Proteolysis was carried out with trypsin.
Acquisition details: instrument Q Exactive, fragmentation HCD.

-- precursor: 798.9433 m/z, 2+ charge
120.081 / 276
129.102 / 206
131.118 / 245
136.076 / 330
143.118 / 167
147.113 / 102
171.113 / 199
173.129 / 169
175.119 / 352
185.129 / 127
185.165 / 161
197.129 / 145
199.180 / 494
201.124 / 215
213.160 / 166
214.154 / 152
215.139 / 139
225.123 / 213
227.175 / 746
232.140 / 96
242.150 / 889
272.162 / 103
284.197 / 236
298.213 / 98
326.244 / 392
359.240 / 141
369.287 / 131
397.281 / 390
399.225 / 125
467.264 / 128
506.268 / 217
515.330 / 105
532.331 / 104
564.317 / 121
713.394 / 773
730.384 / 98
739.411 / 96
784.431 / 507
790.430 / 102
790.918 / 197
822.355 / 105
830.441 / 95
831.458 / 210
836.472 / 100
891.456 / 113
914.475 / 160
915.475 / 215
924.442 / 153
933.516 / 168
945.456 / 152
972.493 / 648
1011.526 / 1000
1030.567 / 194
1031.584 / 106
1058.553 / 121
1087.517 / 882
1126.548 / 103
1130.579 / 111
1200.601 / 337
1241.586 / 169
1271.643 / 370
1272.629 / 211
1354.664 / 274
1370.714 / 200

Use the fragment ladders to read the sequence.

The precursor sits at m/z 798.9433 with charge 2+, so the neutral mass is 1595.872 Da.

y series | from C-terminus | start H2O + H+ (19.018):
y1 175.119: +156.101 = R
y3 359.240: +184.121 = maybe A + L/I; order not shown
y? 713.394: +354.154 = a gap of unknown composition
y? 784.431: +71.037 = A
y? 915.475: +131.044 = M
y? 972.493: +57.018 = G
y? 1087.517: +115.024 = D
y? 1200.601: +113.084 = L/I
y? 1271.643: +71.042 = A
y? 1370.714: +99.071 = V
Beyond the last y ion, up to the whole peptide (MH+): 226.17 = a mass that would fit L/I + L/I

From the N-terminus, the b series, with one proton (1.007) as its origin:
b2 227.175: +226.168 = a mass that would fit L/I + L/I
b3 326.244: +99.069 = V
b4 397.281: +71.037 = A

Sequence with mass gaps: <gap 226.168>VALDGMA<gap 354.154><gap 184.121>R. Each L may be isoleucine.

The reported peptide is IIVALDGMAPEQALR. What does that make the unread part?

226.168 Da is II, whose residues add up to 226.168.
354.154 Da is PEQ, whose residues add up to 354.154.
184.121 Da is AL, whose residues add up to 184.121.
The whole peptide comes to 1595.871 Da, against 1595.872 measured.

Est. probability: 99%
Peak identities:
  143.118 internal VA-CO
  171.113 internal VA
  175.119 y1
  185.129 internal AL
  185.165 internal IV-CO
  199.180 a2
  213.160 internal IV
  227.175 b2
  284.197 internal IVA
  326.244 b3
  359.240 y3
  369.287 a4
  397.281 b4
  399.225 internal VALD
  713.394 y6
  784.431 y7
  790.430 p-NH3²⁺
  915.475 y8
  972.493 y9
  1087.517 y10
  1200.601 y11
  1271.643 y12
  1370.714 y13